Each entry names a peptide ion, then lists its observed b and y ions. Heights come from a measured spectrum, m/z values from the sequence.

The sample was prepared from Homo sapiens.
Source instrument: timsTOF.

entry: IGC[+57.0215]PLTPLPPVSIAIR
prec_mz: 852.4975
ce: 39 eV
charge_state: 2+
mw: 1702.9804
ms2:
  288.203: 21.01  # y2
  331.143: 55.86  # b3
  359.240: 18.88  # y3
  428.196: 19.95  # b4
  472.324: 43.87  # y4
  541.280: 59.33  # b5
  559.356: 35.38  # y5
  642.328: 100.00  # b6
  658.425: 11.17  # y6
  739.381: 6.38  # b7
  755.477: 42.82  # y7
  852.465: 21.28  # b8
  852.530: 27.66  # y8
  965.614: 46.53  # y9
  1062.667: 79.00  # y10
  1145.639: 13.04  # b11
  1163.715: 21.01  # y11
  1276.799: 14.62  # y12
  1345.755: 17.29  # b13
  1373.851: 18.35  # y13

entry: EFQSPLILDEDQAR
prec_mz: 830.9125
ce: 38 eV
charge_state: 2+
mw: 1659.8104
ms2:
  277.118: 38.67  # b2
  374.215: 18.87  # y3
  405.177: 95.75  # b3
  489.242: 38.21  # y4
  492.209: 51.42  # b4
  589.262: 23.58  # b5
  618.284: 32.54  # y5
  702.346: 27.37  # b6
  733.311: 100.00  # y6
  815.430: 49.54  # b7
  846.395: 63.18  # y7
  928.514: 34.42  # b8
  959.479: 83.98  # y8
  1043.541: 31.13  # b9
  1072.563: 49.54  # y9
  1169.616: 47.17  # y10
  1256.648: 40.58  # y11
  1384.707: 34.42  # y12
  1415.669: 12.26  # b12

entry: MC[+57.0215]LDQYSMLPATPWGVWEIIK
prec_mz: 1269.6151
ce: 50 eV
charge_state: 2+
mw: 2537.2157
ms2:
  260.197: 48.78  # y2
  502.324: 78.03  # y4
  520.189: 39.84  # b4
  648.248: 71.53  # b5
  688.403: 73.19  # y5
  811.311: 80.47  # b6
  898.343: 26.83  # b7
  1029.384: 47.97  # b8
  1127.625: 40.65  # y9
  1142.468: 100.00  # b9
  1228.672: 39.84  # y10
  1299.710: 39.84  # y11
  1396.762: 56.10  # y12
  1411.605: 21.95  # b12
  1509.846: 20.32  # y13
  1640.887: 33.33  # y14

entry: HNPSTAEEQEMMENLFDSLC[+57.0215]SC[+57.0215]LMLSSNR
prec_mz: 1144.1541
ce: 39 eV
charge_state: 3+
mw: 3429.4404
ms2:
  252.109: 20.43  # b2
  289.162: 26.17  # y2
  376.194: 17.92  # y3
  433.686: 40.87  # b8^2
  463.226: 17.20  # y4
  576.310: 100.00  # y5
  614.268: 23.30  # y10^2
  707.350: 22.22  # y6
  737.321: 20.79  # b7
  820.435: 15.77  # y7
  866.364: 27.59  # b8
  871.361: 31.18  # b15^2
  944.896: 44.80  # b16^2
  958.937: 24.73  # y16^2
  980.465: 17.92  # y8
  994.422: 24.01  # b9
  1023.458: 20.43  # y17^2
  1067.497: 57.71  # y9
  1088.978: 20.79  # y18^2
  1102.467: 29.03  # b19^2
  1123.465: 23.66  # b10
  1182.483: 27.59  # b20^2
  1225.999: 25.10  # b21^2
  1227.528: 32.98  # y10
  1254.505: 12.90  # b11
  1362.556: 23.30  # b23^2
  1428.076: 22.94  # b24^2
  1484.618: 32.62  # b25^2
  1528.134: 26.88  # b26^2

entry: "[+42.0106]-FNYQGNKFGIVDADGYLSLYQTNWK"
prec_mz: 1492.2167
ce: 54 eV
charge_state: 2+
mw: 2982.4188
ms2:
  333.192: 37.33  # y2
  447.235: 100.00  # y3
  1315.668: 28.00  # y10
  1487.717: 87.99  # y12
  1496.717: 38.67  # b13

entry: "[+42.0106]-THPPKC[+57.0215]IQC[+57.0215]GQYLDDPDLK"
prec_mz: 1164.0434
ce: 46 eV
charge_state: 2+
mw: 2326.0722
ms2:
  472.277: 26.73  # y4
  603.325: 30.22  # b5
  702.330: 36.62  # y6
  1163.558: 83.74  # y10
  1164.529: 100.00  # b9
  1323.589: 36.04  # y11

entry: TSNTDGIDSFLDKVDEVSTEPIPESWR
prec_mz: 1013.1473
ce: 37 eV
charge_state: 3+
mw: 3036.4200
ms2:
  404.178: 21.72  # b4
  442.735: 40.72  # y7^2
  448.230: 47.97  # y3
  557.780: 34.40  # y9^2
  650.830: 34.84  # y11^2
  674.326: 48.88  # y5
  689.310: 30.32  # b7
  804.873: 69.24  # b15^2
  869.394: 45.70  # b16^2
  884.462: 100.00  # y7
  886.447: 48.88  # y15^2
  891.369: 25.34  # b9
  918.929: 80.57  # b17^2
  962.445: 33.94  # b18^2
  1000.502: 38.01  # y17^2
  1012.968: 15.38  # b19^2
  1013.505: 55.66  # y8
  1038.438: 17.65  # b10
  1077.490: 31.67  # b20^2
  1114.553: 19.91  # y9
  1126.016: 32.13  # b21^2
  1151.521: 31.23  # b11
  1175.066: 30.32  # y20^2
  1182.558: 68.31  # b22^2
  1201.585: 16.28  # y10
  1231.084: 28.52  # b23^2
  1266.548: 9.95  # b12
  1295.606: 21.26  # b24^2
  1368.156: 58.84  # y24^2
  1425.177: 31.23  # y25^2
  1429.696: 14.93  # y12

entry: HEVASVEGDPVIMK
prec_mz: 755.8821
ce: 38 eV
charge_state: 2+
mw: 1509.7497
ms2:
  267.109: 50.63  # b2
  278.153: 53.22  # y2
  366.177: 31.42  # b3
  391.237: 62.16  # y3
  437.214: 73.10  # b4
  524.246: 52.59  # b5
  587.359: 100.00  # y5
  623.315: 48.07  # b6
  752.357: 39.75  # b7
  759.407: 42.94  # y7
  809.379: 18.59  # b8
  888.450: 78.22  # y8
  924.406: 65.38  # b9
  987.518: 89.11  # y9
  1074.550: 55.13  # y10
  1120.527: 41.67  # b11
  1145.587: 40.38  # y11
  1233.611: 48.07  # b12
  1244.656: 30.76  # y12
  1373.698: 37.18  # y13